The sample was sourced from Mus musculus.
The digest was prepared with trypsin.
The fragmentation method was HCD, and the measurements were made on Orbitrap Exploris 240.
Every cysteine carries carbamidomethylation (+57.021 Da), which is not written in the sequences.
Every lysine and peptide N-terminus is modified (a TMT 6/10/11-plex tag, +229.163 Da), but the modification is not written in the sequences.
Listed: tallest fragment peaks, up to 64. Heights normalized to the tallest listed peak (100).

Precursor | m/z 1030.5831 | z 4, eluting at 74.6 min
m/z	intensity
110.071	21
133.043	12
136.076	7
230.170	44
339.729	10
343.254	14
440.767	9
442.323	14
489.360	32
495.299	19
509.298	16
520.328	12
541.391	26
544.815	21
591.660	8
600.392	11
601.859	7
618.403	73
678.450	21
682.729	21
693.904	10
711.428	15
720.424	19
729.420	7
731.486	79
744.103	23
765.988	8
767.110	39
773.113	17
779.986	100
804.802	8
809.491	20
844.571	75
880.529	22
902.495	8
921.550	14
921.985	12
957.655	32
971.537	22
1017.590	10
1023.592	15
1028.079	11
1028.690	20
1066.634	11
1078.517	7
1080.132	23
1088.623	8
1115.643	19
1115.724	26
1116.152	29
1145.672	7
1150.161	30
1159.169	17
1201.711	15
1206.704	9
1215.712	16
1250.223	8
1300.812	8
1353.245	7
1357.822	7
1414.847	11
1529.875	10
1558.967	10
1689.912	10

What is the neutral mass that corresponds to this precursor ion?
By the relation M = (m/z − 1.00728) × 4, M is 4118.303 Da.

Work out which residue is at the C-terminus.
That is leucine or isoleucine (L/I).

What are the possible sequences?
- IVVHMAHALKPGEFGLASICN(+0.98)GGGGASALLIEKL, 99%

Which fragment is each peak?
y2 = 489.360, y3 = 618.403, y4 = 731.486, y5 = 844.571, y6 = 957.655, y7 = 1028.690, y8 = 1115.724, y11 = 1300.812, y12 = 1357.822, y13 = 1414.847, y14 = 1529.875, y15 = 1689.912, b1 = 343.254, b2 = 442.323, b3 = 541.391, b4 = 678.450, b4²⁺ = 339.729, b5 = 809.491, b6 = 880.529, b6²⁺ = 440.767, b7 = 1017.590, b7²⁺ = 509.298, b8 = 1088.623, b8²⁺ = 544.815, b9 = 1201.711, b10 = 1558.967, b10²⁺ = 779.986, b10³⁺ = 520.328, b13²⁺ = 921.550, b15²⁺ = 1023.592, b15³⁺ = 682.729, b16²⁺ = 1080.132, b16³⁺ = 720.424, b17²⁺ = 1115.643, b17³⁺ = 744.103, b18²⁺ = 1159.169, b18³⁺ = 773.113, b19²⁺ = 1215.712, b21²⁺ = 1353.245, b21³⁺ = 902.495, y3-H2O = 600.392, b18-H2O²⁺ = 1150.161, b19-H2O²⁺ = 1206.704, imm. H = 110.071, imm. C(cam) = 133.043, whole tag = 230.170, b17²⁺ M+1 = 1116.152